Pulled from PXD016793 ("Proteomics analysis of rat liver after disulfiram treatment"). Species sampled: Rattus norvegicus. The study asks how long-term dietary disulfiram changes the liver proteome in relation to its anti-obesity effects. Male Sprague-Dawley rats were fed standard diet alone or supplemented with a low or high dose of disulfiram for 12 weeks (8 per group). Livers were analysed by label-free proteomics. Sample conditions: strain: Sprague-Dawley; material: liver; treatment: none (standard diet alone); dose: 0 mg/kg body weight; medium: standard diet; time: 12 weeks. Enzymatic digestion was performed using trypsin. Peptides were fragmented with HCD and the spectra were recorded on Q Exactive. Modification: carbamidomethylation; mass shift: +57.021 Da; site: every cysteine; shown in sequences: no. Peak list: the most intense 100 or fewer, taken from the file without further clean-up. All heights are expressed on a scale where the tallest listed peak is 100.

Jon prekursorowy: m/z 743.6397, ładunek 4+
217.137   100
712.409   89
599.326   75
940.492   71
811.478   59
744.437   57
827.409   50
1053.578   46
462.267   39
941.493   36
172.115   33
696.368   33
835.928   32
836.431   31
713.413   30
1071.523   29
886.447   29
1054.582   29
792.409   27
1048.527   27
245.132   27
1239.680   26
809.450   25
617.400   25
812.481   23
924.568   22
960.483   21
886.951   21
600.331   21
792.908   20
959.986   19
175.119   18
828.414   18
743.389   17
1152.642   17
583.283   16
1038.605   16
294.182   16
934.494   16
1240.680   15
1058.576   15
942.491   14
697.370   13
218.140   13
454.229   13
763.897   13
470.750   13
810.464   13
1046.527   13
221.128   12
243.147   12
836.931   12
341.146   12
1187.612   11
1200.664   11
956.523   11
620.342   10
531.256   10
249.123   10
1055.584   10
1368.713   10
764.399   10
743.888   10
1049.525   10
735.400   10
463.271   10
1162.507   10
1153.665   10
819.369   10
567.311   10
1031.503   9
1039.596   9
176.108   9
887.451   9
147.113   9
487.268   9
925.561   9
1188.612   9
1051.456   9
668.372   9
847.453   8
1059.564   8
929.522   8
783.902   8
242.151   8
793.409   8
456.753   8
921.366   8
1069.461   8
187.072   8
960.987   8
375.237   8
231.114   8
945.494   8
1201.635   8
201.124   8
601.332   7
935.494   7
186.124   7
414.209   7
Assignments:
mz,ion
175.119,y1 +R
375.237,y3 +TV
462.267,y4 +S
599.326,y5 +H
712.409,y6 +I
811.478,y7 +V
924.568,y8 +L
1038.605,y9 +N
1152.642,y10 +N
1239.680,y11 +S
620.342,y11^2+
1368.713,y12 +E
735.400,y13^2+ +T
763.897,y14^2+ +G
792.409,y15^2+ +G
835.928,y16^2+ +S
886.447,y17^2+ +T
959.986,y18^2+ +F
245.132,b2 +MI
487.268,b5 +GGK
827.409,b8 +PQD
414.209,b8^2+
940.492,b9 +I
470.750,b9^2+
1053.578,b10 +I
783.902,y15-NH3^2+
217.137,a2
186.124,internal-GK
201.124,internal-TV
221.128,internal-FT-CO
231.114,internal-FT-H2O
243.147,internal-GGK
249.123,internal-FT
341.146,internal-PQD
454.229,internal-PQDI
567.311,internal-PQDII
218.140,a2 iso1
463.271,y4 iso1
600.331,y5 iso1
601.332,y5 iso2
713.413,y6 iso1
764.399,y14^2+ iso1
792.908,y15^2+ iso1
793.409,y15^2+ iso2
812.481,y7 iso1
828.414,b8 iso1
836.431,y16^2+ iso1
836.931,y16^2+ iso2
886.951,y17^2+ iso1
887.451,y17^2+ iso2
941.493,b9 iso1
942.491,b9 iso2
960.483,y18^2+ iso1
960.987,y18^2+ iso2
1054.582,b10 iso1
1055.584,b10 iso2
1240.680,y11 iso1
Peptide call: MIGGKPQDIIFTSGGTESNNLVIHSTVR
Posterior probability: 99%
Modifications: none; Molecular formula: C128H211N37O42S; Calculated mass: 2970.5233 Da; Precursor mass error: +2.1 ppm; Explained intensity: 69%; Bond coverage: 21 of 27; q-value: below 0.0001; Taxon: Rattus norvegicus; Measured neutral mass: 2970.530 Da; Order not fixed by the main ion series: M1-I2, G3-K5, P6-D8, T26-V27